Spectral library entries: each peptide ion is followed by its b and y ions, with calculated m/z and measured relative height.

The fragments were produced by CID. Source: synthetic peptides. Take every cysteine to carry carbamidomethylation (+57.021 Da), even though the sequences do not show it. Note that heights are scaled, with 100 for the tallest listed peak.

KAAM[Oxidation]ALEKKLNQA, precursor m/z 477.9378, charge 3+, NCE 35
200.14=4% b2
218.11=3% y2
301.67=3% b6(2+)
332.16=3% y3
351.22=8% y6(2+)
415.74=5% y7(2+)
418.21=4% b4
445.24=22% y4
472.28=89% y8(2+)
489.25=21% b5
494.29=1% b9(2+)
507.80=1% y9(2+)
550.83=7% b10(2+)
573.34=7% y5
581.32=4% y10(2+)
602.33=4% b6
607.85=16% b11(2+)
616.84=49% y11(2+)
652.36=100% y12(2+)
671.88=5% b12(2+)
701.43=7% y6
731.38=5% b7
830.47=8% y7
859.47=1% b8

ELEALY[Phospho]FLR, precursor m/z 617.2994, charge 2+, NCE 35
175.12=2% y1
243.13=4% b2
288.20=6% y2
372.18=4% b3
396.20=7% y5(2+)
431.71=15% y6(2+)
435.27=24% y3
443.21=4% b4
496.24=11% y7(2+)
552.78=2% y8(2+)
556.30=11% b5
678.30=100% y4
791.39=44% y5
799.33=4% b6
862.42=38% y6
946.40=2% b7
991.46=11% y7
1059.48=6% b8

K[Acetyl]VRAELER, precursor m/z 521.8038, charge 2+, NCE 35
175.12=40% y1
270.18=7% b2
304.16=4% y2
313.68=3% b5(2+)
370.23=3% b6(2+)
387.22=3% y6(2+)
417.25=45% y3
426.28=8% b3
434.75=3% b7(2+)
436.75=3% y7(2+)
497.32=6% b4
546.29=5% y4
617.33=25% y5
626.36=59% b5
739.45=32% b6
868.49=100% b7

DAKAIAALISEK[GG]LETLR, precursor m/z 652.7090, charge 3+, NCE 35
288.20=14% y2
315.17=6% b3
377.73=6% b8(2+)
386.20=14% b4
389.25=65% y3
434.27=6% b9(2+)
437.26=41% y6(2+)
477.78=8% b10(2+)
499.29=24% b5
501.78=10% y7(2+)
518.29=96% y4
542.31=2% b11(2+)
545.30=100% y8(2+)
570.32=22% b6
601.84=24% y9(2+)
631.38=92% y5
641.36=47% b7
658.38=6% y10(2+)
663.37=6% b12(2+)
693.90=12% y11(2+)
719.92=12% b13(2+)
729.42=27% y12(2+)
754.45=94% b8
784.44=18% b14(2+)
785.96=20% y13(2+)
821.48=51% y14(2+)
834.96=8% b15(2+)
867.53=67% b9
873.52=45% y6
885.53=14% y15(2+)
891.50=8% b16(2+)
954.56=12% b10
1002.56=22% y7
1083.60=8% b11
1089.59=63% y8
1202.67=8% y9

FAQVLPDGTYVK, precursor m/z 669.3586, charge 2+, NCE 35
219.11=2% b2
347.17=12% b3
390.20=2% y7(2+)
409.24=1% y3
446.24=15% b4
559.32=54% b5
560.31=32% y10(2+)
567.31=2% y5
682.34=2% y6
779.39=100% y7
892.48=36% y8
991.55=18% y9
1119.60=2% y10
1191.60=3% b11

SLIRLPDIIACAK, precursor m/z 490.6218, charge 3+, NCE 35
201.12=9% b2
281.65=5% y5(2+)
338.20=2% y6(2+)
340.73=1% b6(2+)
378.18=3% y3
398.24=3% b7(2+)
444.24=3% y8(2+)
449.22=22% y4
454.78=15% b8(2+)
511.32=5% b9(2+)
546.84=2% b10(2+)
562.30=15% y5
578.83=6% y10(2+)
583.39=3% b5
626.86=1% b11(2+)
635.37=100% y11(2+)
675.39=2% y6
795.47=6% b7
908.56=8% b8

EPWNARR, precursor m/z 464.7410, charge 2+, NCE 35
175.12=3% y1
351.69=4% y5(2+)
400.22=100% y6(2+)
754.36=3% b6

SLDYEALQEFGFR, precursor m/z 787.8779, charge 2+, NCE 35
316.15=13% b3
322.19=20% y2
379.21=71% y3
479.21=11% b4
526.28=100% y4
548.77=2% y9(2+)
608.26=27% b5
630.31=9% y10(2+)
655.32=93% y5
679.29=38% b6
687.82=24% y11(2+)
744.36=4% y12(2+)
783.38=11% y6
792.38=9% b7
896.46=62% y7
920.44=44% b8
967.50=91% y8
1049.48=56% b9
1096.54=40% y9
1196.55=62% b10
1253.57=27% b11
1259.61=13% y10
1374.63=16% y11
1400.64=24% b12

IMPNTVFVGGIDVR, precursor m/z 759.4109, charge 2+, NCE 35
274.19=4% y2
389.21=1% y3
559.32=4% y5
616.34=11% y6
637.35=100% y12(2+)
656.34=8% b6
702.87=3% y13(2+)
715.41=5% y7
803.41=2% b7
862.48=17% y8
902.48=6% b8
959.50=2% b9
961.55=3% y9
1062.59=2% y10
1129.61=2% b11
1244.63=2% b12
1273.69=9% y12

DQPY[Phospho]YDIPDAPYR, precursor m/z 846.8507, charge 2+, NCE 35
341.15=2% b3
435.24=5% y3
473.74=1% y8(2+)
506.27=5% y4
555.27=1% y9(2+)
584.18=3% b4
621.30=1% y5
718.35=64% y6
725.31=100% y11(2+)
747.24=5% b5
789.34=6% y12(2+)
831.44=13% y7
862.27=3% b6
946.46=4% y8
975.35=45% b7
1072.40=1% b8
1109.53=5% y9
1187.43=4% b9
1258.47=6% b10
1352.56=1% y10
1449.61=7% y11

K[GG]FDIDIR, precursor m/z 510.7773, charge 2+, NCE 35
175.12=7% y1
258.66=1% y4(2+)
288.20=100% y2
389.71=6% y6(2+)
390.21=12% b2
403.23=6% y3
423.72=1% b6(2+)
505.24=4% b3
516.31=2% y4
618.32=6% b4
631.34=24% y5
733.35=71% b5
778.41=4% y6
846.44=6% b6

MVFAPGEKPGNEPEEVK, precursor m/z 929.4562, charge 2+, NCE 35
375.22=2% y3
378.18=13% b3
449.22=8% b4
504.27=2% y4
546.27=1% b5
563.79=2% y10(2+)
564.78=2% b11(2+)
601.32=31% y5
603.30=2% b6
628.31=2% y11(2+)
656.82=2% y12(2+)
677.83=2% b13(2+)
705.35=94% y13(2+)
730.36=5% y6
732.34=13% b7
740.87=24% y14(2+)
742.35=2% b14(2+)
806.87=8% b15(2+)
814.40=43% y15(2+)
844.40=4% y7
856.40=11% b16(2+)
860.43=5% b8
863.94=5% y16(2+)
901.43=18% y8
957.49=3% b9
998.48=90% y9
1014.51=2% b10
1126.57=22% y10
1128.55=7% b11
1255.62=4% y11
1257.59=30% b12
1312.64=12% y12
1354.65=1% b13
1409.69=100% y13
1480.73=7% y14
1483.69=8% b14
1612.73=16% b15
1627.80=4% y15
1711.80=7% b16